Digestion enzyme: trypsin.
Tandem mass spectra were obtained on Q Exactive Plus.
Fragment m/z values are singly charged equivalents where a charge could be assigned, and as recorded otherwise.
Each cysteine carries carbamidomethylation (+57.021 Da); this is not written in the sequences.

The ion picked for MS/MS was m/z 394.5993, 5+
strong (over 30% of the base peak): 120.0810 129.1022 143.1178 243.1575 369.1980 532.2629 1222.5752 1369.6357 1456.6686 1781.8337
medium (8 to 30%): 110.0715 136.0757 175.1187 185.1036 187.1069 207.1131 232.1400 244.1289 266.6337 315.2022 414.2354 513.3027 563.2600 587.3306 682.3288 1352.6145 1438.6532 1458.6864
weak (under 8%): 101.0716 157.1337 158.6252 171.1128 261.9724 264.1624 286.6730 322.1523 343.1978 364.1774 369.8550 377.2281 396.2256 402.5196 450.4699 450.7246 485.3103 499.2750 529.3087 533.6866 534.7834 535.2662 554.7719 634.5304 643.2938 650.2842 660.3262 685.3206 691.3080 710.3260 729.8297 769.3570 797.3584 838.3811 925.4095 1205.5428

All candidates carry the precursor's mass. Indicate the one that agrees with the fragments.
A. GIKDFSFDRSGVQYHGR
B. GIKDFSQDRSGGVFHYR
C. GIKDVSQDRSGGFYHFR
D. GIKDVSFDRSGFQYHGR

It's D: GIKDVSFDRSGFQYHGR.

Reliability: 0.99
Matched peaks: Q immonium = 101.0716 | H immonium = 110.0715 | F immonium = 120.0810 | Y immonium = 136.0757 | a2 = 143.1178 | b2 = 171.1128 | y1 = 175.1187 | y3^2+ = 185.1036 | int(VS) = 187.1069 | y2 = 232.1400 | int(KD) = 244.1289 | y4^2+ = 266.6337 | y5-17^2+ = 322.1523 | int(KDV) = 343.1978 | y3 = 369.1980 | y9^3+ = 369.8550 | b4-18 = 396.2256 | b4 = 414.2354 | a5 = 485.3103 | b5 = 513.3027 | y4 = 532.2629 | y5-17 = 643.2938 | y5 = 660.3262 | y11^2+ = 685.3206 | y13-18^2+ = 769.3570 | y10-17 = 1205.5428 | y10 = 1222.5752 | y11-17 = 1352.6145 | y11 = 1369.6357 | y12-18 = 1438.6532 | y12 = 1456.6686 | y15-17 = 1781.8337